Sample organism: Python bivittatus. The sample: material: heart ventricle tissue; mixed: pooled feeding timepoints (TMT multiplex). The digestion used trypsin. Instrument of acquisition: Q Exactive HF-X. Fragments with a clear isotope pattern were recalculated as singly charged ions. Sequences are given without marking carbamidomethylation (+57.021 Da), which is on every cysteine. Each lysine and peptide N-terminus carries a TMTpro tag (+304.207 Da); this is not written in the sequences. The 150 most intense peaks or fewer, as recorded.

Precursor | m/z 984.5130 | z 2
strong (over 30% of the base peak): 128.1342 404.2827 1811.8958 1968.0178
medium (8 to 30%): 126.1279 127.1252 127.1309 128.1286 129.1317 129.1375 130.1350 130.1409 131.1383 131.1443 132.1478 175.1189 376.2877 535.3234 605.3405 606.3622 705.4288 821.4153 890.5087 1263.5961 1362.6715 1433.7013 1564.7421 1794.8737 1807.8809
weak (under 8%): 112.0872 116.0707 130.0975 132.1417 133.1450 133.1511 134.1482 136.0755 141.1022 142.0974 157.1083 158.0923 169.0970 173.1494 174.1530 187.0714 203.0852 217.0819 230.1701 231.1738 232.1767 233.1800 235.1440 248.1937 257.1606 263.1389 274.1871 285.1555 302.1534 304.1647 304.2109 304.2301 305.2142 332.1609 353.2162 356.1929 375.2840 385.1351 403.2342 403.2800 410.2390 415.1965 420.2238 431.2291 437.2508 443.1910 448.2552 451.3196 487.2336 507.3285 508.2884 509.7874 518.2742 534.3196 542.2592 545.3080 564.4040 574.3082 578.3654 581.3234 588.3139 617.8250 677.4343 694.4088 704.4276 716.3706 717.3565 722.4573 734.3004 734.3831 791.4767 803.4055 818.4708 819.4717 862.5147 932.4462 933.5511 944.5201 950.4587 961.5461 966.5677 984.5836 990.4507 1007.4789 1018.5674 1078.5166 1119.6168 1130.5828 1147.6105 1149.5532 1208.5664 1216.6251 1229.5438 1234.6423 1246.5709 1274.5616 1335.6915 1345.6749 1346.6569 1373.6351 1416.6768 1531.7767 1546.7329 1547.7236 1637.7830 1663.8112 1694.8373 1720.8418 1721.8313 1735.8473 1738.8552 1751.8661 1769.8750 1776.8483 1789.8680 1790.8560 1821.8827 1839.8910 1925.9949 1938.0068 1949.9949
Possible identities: {"VMAVNAAGESEPAYVR": "99%"}
Calculated monoisotopic mass: 1967.0107 Da; Mass error: +0.4 ppm; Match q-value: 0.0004; Protein match: Titin (TTN, A0A9F5I8Y1); Protein positions: 16484-16499; Taxon: Python bivittatus; Neutral mass: 1967.011 Da; Order not shown by the fragments: none
Identified fragments:
112.0872 imm. R-NH3
126.1279 tag reporter
127.1252 tag reporter
127.1309 tag reporter
128.1286 tag reporter
128.1342 tag reporter
129.1317 tag reporter
129.1375 tag reporter
130.1350 tag reporter
130.1409 tag reporter
131.1383 tag reporter
131.1443 tag reporter
132.1417 tag reporter
132.1478 tag reporter
133.1450 tag reporter
133.1511 tag reporter
134.1482 tag reporter
136.0755 imm. Y
141.1022 int PA-CO
157.1083 y1-H2O
158.0923 y1-NH3
169.0970 int PA
175.1189 y1
187.0714 int GE
203.0852 int MA
217.0819 int ES
235.1440 int YV-CO
257.1606 y2-NH3
263.1389 int YV
274.1871 y2
285.1555 int AVN
302.1534 int MAV
305.2142 cleaved tag
332.1609 int PAY
356.1929 int AVNA
376.2877 a1
404.2827 b1
420.2238 y3-NH3
431.2291 int PAYV
437.2508 y3
507.3285 a2
508.2884 y4
535.3234 b2
578.3654 a3
588.3139 y5-NH3
605.3405 y5
606.3622 b3
677.4343 a4
705.4288 b4
716.3706 y6-H2O
717.3565 y14^2
734.3831 y6
791.4767 a5
803.4055 y7-H2O
819.4717 b5
821.4153 y7
862.5147 a6
890.5087 b6
932.4462 y8-H2O
933.5511 a7
944.5201 b7-NH3
950.4587 y8
961.5461 b7
990.4507 y9-NH3
1007.4789 y9
1018.5674 b8
1078.5166 y10
1119.6168 a9
1130.5828 b9-NH3
1147.6105 b9
1149.5532 y11
1216.6251 b10-H2O
1234.6423 b10
1246.5709 y12-NH3
1263.5961 y12
1345.6749 b11-H2O
1346.6569 b11-NH3
1362.6715 y13
1416.6768 y14-NH3
1433.7013 y14
1531.7767 b13
1546.7329 y15-H2O
1547.7236 y15-NH3
1564.7421 y15
1694.8373 b14
1968.0178 p